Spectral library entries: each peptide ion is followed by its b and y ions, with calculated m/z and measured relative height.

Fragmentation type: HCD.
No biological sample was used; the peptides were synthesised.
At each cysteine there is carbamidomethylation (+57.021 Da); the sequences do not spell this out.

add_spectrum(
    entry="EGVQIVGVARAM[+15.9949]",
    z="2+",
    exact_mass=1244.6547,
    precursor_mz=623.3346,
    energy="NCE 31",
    masses=[166.053,187.071,237.090,286.140,360.197,393.191,414.198,464.229,527.282,563.297,620.318,626.351,683.372,719.387,832.471,960.530,1009.579,1116.619],
    heights=[2,13,3,12,2,6,27,24,15,11,100,5,2,94,38,14,2,2],
    ion=["y1","b2","y2","b3","y7++","y3","b4","y4","b5","y5","y6","b6","b7","y7","y8","y9","b10","y11"]
)

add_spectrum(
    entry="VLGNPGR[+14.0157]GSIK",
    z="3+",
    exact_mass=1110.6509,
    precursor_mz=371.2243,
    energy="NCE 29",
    masses=[147.113,213.160,260.197,364.724,421.746,450.257,506.799,631.389,728.441,842.484,899.506],
    heights=[27,11,4,100,16,75,39,8,80,4,12],
    ion=["y1","b2","y2","y7++","y8++","y9++","y10++","y6","y7","y8","y9"]
)

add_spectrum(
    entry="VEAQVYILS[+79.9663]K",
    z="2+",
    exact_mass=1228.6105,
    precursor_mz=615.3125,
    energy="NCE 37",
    masses=[147.113,229.118,300.155,314.111,427.195,428.214,527.282,540.279,703.343,802.411,1001.507],
    heights=[11,100,15,9,5,15,2,5,10,7,3],
    ion=["y1","b2","b3","y2","y3","b4","b5","y4","y5","y6","y8"]
)

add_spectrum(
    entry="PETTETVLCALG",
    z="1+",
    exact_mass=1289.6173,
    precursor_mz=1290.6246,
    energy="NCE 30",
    masses=[227.103,328.150,429.198,558.241,659.288,758.357,871.441],
    heights=[54,65,27,86,100,62,29],
    ion=["b2","b3","b4","b5","b6","b7","b8"]
)

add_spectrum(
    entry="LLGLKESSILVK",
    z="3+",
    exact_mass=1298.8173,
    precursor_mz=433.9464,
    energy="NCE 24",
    masses=[147.113,227.175,246.181,284.197,359.265,452.279,472.349,508.821,537.332,559.381,593.874,646.413,775.456,828.483,903.551,941.567],
    heights=[5,11,4,1,4,14,1,3,100,2,51,6,12,5,5,3],
    ion=["y1","b2","y2","b3","y3","y8++","y4","y9++","y10++","y5","y11++","y6","y7","b8","y8","b9"]
)

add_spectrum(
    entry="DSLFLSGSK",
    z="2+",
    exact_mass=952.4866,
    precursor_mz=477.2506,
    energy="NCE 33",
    masses=[147.113,203.066,234.145,291.166,316.150,378.198,463.219,491.282,638.351,751.435,838.467],
    heights=[10,19,9,19,6,56,2,57,100,29,1],
    ion=["y1","b2","y2","y3","b3","y4","b4","y5","y6","y7","y8"]
)

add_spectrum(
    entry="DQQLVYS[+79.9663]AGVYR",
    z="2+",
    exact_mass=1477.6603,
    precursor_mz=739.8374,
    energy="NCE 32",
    masses=[175.119,244.093,338.182,372.151,485.235,494.272,565.309,584.304,732.308,895.371,994.439,1107.523],
    heights=[35,64,22,100,39,14,27,10,20,16,20,12],
    ion=["y1","b2","y2","b3","b4","y4","y5","b5","y6","y7","y8","y9"]
)

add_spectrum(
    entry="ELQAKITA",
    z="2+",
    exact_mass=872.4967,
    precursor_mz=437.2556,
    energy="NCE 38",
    masses=[191.103,243.134,304.187,371.193,432.282,503.319,570.325,631.377,683.409],
    heights=[100,12,13,8,40,33,3,10,5],
    ion=["y2","b2","y3","b3","y4","y5","b5","y6","b6"]
)

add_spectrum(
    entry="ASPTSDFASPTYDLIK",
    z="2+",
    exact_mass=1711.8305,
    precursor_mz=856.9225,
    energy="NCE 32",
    masses=[147.113,159.076,256.129,260.197,357.177,373.281,444.209,488.308,559.236,651.371,706.304,752.419,777.341,777.888,821.404,849.472,864.373,936.504,1007.541,1154.609,1269.636,1356.668,1457.716,1554.769],
    heights=[31,9,4,21,9,24,2,20,4,16,21,7,5,52,2,100,2,95,76,42,28,54,22,5],
    ion=["y1","b2","b3","y2","b4","y3","b5","y4","b6","y5","b7","y6","b8","y14++","y15++","y7","b9","y8","y9","y10","y11","y12","y13","y14"]
)

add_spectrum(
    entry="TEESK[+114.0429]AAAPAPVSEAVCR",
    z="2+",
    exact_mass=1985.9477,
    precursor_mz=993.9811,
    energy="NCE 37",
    masses=[175.119,231.098,335.150,360.140,434.218,447.172,505.255,634.298,689.310,721.330,760.347,831.384,917.451,988.488,1085.541,1156.578,1227.615,1298.652],
    heights=[7,15,5,6,4,3,14,4,2,7,2,3,21,3,100,34,36,29],
    ion=["y1","b2","y2","b3","y3","b4","y4","y5","b5","y6","b6","b7","y8","y9","y10","y11","y12","y13"]
)

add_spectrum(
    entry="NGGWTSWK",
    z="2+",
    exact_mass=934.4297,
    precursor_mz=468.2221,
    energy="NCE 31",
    masses=[147.113,172.072,229.093,333.192,354.179,420.224,521.272,707.351,764.373,821.394],
    heights=[47,46,16,52,4,63,100,49,43,63],
    ion=["y1","b2","b3","y2","y5++","y3","y4","y5","y6","y7"]
)

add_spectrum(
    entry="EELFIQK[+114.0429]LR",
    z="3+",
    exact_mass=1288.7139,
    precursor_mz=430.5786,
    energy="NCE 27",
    masses=[175.119,259.092,265.674,288.203,329.703,372.177,386.245,459.780,516.322,519.245,530.341,632.329,658.399,771.484,918.552],
    heights=[17,7,11,21,8,8,23,14,5,6,100,2,51,13,3],
    ion=["y1","b2","y3++","y2","y4++","b3","y5++","y6++","y7++","b4","y3","b5","y4","y5","y6"]
)